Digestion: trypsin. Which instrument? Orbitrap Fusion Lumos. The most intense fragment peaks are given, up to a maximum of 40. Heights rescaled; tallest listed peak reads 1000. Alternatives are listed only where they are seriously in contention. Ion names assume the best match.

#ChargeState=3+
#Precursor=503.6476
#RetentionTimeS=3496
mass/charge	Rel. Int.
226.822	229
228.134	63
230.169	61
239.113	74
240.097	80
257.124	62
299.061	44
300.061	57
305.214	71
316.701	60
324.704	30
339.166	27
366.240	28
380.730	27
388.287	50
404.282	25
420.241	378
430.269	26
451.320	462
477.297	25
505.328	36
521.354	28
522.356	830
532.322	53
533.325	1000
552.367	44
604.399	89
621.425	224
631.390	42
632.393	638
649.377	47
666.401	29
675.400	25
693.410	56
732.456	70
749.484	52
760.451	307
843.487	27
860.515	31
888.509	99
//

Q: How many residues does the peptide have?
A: Residue count: 8.

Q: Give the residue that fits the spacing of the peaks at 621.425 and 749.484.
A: The gap is 128.059, which matches glutamine (Q), residue mass 128.059.

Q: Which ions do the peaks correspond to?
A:
VQ internal	228.134
QQ internal	257.124
cleaved tag	305.214
b1	420.241
y1	451.320
a2	505.328
y2	522.356
b2	533.325
a3	604.399
y3	621.425
b3	632.393
y4-NH3	732.456
y4	749.484
b4	760.451
y5-NH3	860.515
b5	888.509

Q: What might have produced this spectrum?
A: (tmtpro)-N(deam)LVQQVAK(tmtpro) (prob. 99%)

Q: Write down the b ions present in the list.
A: b1, b2, b3, b4 and b5.

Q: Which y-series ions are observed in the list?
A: y1, y2, y3 and y4.

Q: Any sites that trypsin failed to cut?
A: Zero.

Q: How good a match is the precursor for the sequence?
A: The theoretical value, m/z 503.6479, yields a relative error of -0.6 ppm.